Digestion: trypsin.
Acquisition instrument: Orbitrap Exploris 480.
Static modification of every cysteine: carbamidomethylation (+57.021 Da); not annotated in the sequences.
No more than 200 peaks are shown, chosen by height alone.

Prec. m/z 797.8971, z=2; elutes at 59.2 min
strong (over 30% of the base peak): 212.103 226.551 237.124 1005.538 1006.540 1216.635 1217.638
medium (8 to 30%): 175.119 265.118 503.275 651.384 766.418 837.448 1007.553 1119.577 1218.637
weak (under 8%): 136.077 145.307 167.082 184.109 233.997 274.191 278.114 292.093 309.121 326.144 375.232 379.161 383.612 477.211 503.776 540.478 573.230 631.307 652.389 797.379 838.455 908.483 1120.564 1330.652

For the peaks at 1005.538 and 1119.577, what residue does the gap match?
Gap of 114.039 observed, consistent with residue mass 114.043 for asparagine (N).

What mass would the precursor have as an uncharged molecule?
The calculation (m/z − 1.00728) × 2 returns 1593.780 Da.

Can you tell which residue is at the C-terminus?
R, that is, arginine.

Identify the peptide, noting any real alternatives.
TYNPNPAADYLTVR
Conf.: 99%

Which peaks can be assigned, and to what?
136.077 (Imm-Y); 175.119 (y1+); 184.109 (internal-NP-CO); 212.103 (internal-NP); 237.124 (a2+); 265.118 (b2+); 274.191 (y2+); 278.114 (internal-YN); 326.144 (internal-NPN); 375.232 (y3+); 379.161 (b3+); 503.275 (y9++); 503.776 (y9++ M+1); 573.230 (b5-NH3+); 631.307 (internal-PAADYL); 651.384 (y5+); 652.389 (y5+ M+1); 766.418 (y6+); 837.448 (y7+); 838.455 (y7+ M+1); 908.483 (y8+); 1005.538 (y9+); 1006.540 (y9+ M+1); 1119.577 (y10+); 1216.635 (y11+); 1217.638 (y11+ M+1); 1218.637 (y11+ M+2)

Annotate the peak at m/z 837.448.
m/z 837.448 is assigned as y7+, that is, the last 7 residues (ADYLTVR), charge 1+.

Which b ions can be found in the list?
b2 and b3.

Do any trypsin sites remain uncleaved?
No missed sites.